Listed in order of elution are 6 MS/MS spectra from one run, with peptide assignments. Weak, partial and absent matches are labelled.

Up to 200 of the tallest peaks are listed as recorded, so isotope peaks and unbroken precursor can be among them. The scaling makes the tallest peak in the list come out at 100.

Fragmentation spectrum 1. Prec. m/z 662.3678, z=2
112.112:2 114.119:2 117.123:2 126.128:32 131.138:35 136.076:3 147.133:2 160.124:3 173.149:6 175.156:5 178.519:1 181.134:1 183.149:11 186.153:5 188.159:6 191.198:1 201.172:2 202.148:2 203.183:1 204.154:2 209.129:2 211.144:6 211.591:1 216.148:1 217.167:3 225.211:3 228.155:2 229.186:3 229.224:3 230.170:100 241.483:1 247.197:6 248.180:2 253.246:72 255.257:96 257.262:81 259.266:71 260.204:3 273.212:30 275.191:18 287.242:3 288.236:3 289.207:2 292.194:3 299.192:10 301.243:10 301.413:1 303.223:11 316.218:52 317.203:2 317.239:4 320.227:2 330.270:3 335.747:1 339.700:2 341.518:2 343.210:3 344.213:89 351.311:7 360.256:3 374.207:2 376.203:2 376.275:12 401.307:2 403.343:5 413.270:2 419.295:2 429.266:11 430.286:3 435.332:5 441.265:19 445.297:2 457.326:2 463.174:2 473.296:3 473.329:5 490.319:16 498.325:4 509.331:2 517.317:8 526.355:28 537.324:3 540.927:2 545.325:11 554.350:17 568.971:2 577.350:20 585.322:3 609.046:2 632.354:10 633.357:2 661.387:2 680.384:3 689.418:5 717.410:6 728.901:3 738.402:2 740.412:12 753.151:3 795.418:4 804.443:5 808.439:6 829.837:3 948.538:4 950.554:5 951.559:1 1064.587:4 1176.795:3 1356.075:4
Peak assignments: no ion series assigned
Possible sequences: unknown

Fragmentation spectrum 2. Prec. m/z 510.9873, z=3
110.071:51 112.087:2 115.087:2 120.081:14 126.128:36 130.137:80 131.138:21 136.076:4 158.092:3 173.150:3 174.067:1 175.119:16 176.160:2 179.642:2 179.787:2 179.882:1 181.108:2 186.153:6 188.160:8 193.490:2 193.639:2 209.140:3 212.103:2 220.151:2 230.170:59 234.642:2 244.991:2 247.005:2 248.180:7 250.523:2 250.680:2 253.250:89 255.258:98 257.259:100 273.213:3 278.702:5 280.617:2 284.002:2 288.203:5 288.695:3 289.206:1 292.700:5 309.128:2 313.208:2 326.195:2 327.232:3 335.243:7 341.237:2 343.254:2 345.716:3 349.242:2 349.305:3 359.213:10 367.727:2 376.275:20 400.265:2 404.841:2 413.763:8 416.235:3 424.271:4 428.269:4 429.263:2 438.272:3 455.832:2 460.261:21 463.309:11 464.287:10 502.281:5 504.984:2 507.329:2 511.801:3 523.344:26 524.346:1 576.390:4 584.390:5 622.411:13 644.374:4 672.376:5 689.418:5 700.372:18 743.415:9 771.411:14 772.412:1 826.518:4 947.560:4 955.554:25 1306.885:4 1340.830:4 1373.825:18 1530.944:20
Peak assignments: y1 (376.275) | y3 (576.390) | y3^2 (288.695) | y6 (947.560) | b1 (343.254) | b4 (584.390) | b6 (826.518) | b7 (955.554) | prec-18^3 (504.984) | prec (1530.944) | whole tag (230.170) | reporter (126.128) | reporter (130.137) | reporter (131.138)
Possible sequences:
#1 (+229.16)-IGALLEESIK(+229.16) [40%]

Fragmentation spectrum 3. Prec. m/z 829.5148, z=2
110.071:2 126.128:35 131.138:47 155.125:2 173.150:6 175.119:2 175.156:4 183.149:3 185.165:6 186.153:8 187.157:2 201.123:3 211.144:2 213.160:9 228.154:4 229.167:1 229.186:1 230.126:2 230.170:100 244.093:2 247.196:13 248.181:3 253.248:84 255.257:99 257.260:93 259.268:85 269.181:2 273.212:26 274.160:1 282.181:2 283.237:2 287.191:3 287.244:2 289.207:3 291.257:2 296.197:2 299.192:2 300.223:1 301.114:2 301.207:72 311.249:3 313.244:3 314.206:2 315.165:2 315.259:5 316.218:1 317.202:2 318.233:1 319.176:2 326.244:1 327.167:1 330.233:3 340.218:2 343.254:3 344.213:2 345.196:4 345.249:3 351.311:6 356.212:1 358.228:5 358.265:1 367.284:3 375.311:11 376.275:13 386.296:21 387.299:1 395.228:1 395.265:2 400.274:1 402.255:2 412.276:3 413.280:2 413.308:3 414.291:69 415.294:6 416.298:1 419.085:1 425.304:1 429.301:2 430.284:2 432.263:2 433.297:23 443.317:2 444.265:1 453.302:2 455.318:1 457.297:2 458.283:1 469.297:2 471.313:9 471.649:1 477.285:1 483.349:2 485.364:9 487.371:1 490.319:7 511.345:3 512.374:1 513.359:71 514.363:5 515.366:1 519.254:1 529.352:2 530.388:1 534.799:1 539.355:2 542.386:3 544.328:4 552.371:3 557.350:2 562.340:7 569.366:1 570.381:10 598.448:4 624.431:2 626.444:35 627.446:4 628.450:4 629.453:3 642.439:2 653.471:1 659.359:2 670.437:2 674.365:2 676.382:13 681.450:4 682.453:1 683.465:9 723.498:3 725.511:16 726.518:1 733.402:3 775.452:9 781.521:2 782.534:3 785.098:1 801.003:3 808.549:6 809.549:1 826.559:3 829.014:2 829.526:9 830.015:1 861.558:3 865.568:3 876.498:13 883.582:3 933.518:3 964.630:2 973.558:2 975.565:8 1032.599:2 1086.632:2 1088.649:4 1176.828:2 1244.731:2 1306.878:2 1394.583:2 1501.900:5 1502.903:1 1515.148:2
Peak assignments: no ion series assigned
Possible sequences: unidentified

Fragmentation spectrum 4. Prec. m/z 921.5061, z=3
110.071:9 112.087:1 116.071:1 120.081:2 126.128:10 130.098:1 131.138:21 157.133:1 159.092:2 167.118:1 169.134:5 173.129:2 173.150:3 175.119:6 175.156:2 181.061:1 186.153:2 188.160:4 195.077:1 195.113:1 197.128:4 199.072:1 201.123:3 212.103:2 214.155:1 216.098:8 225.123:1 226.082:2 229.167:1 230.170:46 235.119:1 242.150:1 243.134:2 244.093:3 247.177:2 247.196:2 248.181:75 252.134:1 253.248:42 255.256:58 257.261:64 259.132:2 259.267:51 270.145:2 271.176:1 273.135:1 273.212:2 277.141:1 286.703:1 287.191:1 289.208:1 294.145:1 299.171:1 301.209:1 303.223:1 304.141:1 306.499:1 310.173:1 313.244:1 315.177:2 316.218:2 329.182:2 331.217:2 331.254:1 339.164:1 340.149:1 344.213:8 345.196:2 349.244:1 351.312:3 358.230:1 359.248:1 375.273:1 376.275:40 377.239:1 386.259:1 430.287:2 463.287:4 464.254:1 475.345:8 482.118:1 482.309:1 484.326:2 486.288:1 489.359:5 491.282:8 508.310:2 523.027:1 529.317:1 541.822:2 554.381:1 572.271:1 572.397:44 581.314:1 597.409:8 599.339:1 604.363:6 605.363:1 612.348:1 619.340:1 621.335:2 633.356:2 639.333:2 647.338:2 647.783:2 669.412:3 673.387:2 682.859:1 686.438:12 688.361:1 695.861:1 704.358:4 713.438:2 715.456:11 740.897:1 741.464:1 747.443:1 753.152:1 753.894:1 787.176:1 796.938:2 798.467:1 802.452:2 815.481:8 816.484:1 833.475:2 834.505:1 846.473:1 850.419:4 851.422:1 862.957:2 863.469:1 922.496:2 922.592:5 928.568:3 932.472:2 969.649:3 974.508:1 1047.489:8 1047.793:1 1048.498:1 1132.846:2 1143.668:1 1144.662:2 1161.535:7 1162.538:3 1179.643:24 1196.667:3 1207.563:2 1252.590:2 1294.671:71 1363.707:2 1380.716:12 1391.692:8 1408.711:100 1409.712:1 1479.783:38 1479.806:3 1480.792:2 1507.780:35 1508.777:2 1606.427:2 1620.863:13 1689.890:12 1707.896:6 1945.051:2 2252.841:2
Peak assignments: no ion series assigned
Possible sequences: no peptide assigned

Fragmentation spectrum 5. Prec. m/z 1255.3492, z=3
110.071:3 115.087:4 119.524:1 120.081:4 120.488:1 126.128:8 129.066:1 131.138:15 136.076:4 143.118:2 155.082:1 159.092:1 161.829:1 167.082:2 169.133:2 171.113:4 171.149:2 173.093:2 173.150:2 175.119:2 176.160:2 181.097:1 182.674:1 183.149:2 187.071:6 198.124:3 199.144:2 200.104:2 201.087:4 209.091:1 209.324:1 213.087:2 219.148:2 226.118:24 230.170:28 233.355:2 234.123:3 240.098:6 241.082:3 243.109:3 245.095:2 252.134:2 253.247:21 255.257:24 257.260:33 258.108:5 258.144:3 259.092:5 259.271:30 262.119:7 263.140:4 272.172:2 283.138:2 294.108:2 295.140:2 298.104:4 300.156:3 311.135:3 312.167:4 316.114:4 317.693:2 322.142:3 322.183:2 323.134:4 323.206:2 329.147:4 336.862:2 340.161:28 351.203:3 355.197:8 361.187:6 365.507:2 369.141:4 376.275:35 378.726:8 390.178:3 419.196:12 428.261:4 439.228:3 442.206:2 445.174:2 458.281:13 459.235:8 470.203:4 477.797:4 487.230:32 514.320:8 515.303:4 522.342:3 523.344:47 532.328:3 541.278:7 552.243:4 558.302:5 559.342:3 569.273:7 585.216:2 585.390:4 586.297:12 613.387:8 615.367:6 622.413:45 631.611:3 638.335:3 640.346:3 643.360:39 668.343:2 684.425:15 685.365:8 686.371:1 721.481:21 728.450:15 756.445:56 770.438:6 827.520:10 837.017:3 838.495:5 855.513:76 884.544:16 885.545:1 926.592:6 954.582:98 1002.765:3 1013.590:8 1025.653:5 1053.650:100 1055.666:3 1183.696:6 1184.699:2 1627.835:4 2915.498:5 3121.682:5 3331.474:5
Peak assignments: no ion series assigned
Possible sequences: no confident match

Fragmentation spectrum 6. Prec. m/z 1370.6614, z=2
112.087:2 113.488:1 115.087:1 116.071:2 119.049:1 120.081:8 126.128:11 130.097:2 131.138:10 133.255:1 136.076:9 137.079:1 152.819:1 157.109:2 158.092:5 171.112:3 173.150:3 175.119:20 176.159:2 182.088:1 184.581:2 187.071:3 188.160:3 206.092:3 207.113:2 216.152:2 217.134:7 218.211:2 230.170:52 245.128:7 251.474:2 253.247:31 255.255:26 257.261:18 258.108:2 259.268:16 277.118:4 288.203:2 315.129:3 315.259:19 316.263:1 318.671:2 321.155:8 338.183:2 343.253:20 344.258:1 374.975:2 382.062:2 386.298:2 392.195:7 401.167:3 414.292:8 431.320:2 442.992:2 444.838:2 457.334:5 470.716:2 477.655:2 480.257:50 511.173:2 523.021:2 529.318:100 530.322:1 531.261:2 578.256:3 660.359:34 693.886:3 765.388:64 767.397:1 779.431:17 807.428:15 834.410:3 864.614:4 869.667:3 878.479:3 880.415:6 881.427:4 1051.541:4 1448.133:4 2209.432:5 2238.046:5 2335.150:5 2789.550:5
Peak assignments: no ion series assigned
Possible sequences: no peptide assigned

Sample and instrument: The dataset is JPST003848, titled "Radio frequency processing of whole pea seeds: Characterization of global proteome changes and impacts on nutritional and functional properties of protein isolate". The sample was taken from Lathyrus oleraceus subsp. oleraceus. Digestion protease: trypsin. Measured on Q Exactive.